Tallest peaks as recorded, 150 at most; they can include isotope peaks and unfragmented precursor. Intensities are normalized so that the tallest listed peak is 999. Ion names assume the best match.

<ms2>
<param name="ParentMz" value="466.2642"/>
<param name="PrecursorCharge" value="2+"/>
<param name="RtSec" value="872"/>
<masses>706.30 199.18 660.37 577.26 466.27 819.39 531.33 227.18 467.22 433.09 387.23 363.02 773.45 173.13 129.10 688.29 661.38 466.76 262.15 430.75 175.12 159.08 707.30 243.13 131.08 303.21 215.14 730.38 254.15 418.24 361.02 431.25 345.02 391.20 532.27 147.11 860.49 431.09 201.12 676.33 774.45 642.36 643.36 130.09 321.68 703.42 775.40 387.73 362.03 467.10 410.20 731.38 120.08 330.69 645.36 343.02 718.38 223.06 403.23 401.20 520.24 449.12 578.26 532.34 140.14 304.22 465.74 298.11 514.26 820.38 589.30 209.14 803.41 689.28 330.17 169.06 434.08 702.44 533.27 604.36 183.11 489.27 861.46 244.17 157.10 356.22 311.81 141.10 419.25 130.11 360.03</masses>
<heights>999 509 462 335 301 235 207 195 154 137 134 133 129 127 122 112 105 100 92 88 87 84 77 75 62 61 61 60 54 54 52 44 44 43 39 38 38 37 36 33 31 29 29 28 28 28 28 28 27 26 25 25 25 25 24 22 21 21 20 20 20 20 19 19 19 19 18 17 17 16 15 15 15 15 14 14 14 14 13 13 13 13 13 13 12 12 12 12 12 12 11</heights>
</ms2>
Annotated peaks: y1 +K at 147.11, y2 +R at 303.21, y3 +D at 418.24, y4 +I at 531.33, y5 +E at 660.37, y5^2 at 330.69, y6 +I at 773.45, y6^2 at 387.23, y7 +S at 860.49, y7^2 at 430.75, b2 +AS at 159.08, b4 +IE at 401.20, y1-18 at 129.10, y1-17 at 130.09, y5-18 at 642.36, y5-18^2 at 321.68, b3-18 at 254.15, a2 at 131.08, a3 at 244.17, int. SIE at 330.17, int. EIDR at 514.26, y1-18+i at 130.11, y2+i at 304.22, y6^2+i at 387.73, y3+i at 419.25, y7^2+i at 431.25, y5+i at 661.38, y6+i at 774.45
Assignment: ASIEIDRK
Estimated probability: 0.99
Runners-up: none close
Molecular formula: C39H70N12O14
Calculated monoisotopic mass: 930.5134 Da
Matched intensity: 29%
Order not shown by the fragments: none

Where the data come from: Proteins were cut into peptides with trypsin. Instrument and fragmentation method: LTQ Orbitrap Elite, HCD.